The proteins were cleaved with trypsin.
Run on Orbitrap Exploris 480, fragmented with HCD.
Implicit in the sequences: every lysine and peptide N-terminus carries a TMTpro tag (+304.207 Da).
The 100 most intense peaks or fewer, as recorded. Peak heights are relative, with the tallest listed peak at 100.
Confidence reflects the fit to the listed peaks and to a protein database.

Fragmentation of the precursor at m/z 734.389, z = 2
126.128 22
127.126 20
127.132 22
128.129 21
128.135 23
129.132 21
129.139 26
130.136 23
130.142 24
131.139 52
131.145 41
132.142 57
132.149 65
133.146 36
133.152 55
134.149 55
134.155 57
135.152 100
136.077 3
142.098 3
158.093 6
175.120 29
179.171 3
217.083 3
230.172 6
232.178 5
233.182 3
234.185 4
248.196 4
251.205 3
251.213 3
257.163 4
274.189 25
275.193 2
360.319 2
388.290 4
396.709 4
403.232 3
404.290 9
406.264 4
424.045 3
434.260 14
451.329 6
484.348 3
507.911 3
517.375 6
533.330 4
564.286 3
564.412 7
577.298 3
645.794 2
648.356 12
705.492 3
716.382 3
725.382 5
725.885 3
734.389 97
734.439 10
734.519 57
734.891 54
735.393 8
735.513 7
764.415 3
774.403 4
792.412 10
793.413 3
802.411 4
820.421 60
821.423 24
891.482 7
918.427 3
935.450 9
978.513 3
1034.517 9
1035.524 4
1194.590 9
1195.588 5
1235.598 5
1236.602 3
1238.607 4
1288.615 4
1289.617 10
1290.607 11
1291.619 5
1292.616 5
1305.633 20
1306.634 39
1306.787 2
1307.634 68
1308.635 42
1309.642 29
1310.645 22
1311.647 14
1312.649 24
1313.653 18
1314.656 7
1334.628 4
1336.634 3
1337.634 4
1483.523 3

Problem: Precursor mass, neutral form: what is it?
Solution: The expression (m/z − 1.00728) × 2 evaluates to 1466.763 Da.

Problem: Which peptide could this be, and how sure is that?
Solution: EVDGSVSSEVR
Posterior probability: 0.99
Runners-up: nothing close

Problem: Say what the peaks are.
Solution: 126.128 [reporter ion], 127.126 [reporter ion], 127.132 [reporter ion], 128.129 [reporter ion], 128.135 [reporter ion], 129.132 [reporter ion], 129.139 [reporter ion], 130.136 [reporter ion], 130.142 [reporter ion], 131.139 [reporter ion], 131.145 [reporter ion], 132.142 [reporter ion], 132.149 [reporter ion], 133.146 [reporter ion], 133.152 [reporter ion], 134.149 [reporter ion], 134.155 [reporter ion], 135.152 [reporter ion], 158.093 [y1-NH3], 175.120 [y1], 217.083 [internal-SE], 257.163 [y2-NH3], 274.189 [y2], 275.193 [y2 13C], 403.232 [y3], 406.264 [a1], 434.260 [b1], 533.330 [b2], 577.298 [y5], 648.356 [b3], 725.382 [prec-H2O^2+], 725.885 [prec-H2O^2+ 13C], 734.389 [prec^2+], 734.891 [prec^2+ 13C], 735.393 [prec^2+ 13C2], 764.415 [a5], 774.403 [b5-H2O], 792.412 [b5], 793.413 [b5 13C], 802.411 [y8-H2O], 820.421 [y8], 821.423 [y8 13C], 891.482 [b6], 918.427 [y9-NH3], 935.450 [y9], 978.513 [b7], 1034.517 [y10], 1035.524 [y10 13C], 1194.590 [b9], 1195.588 [b9 13C]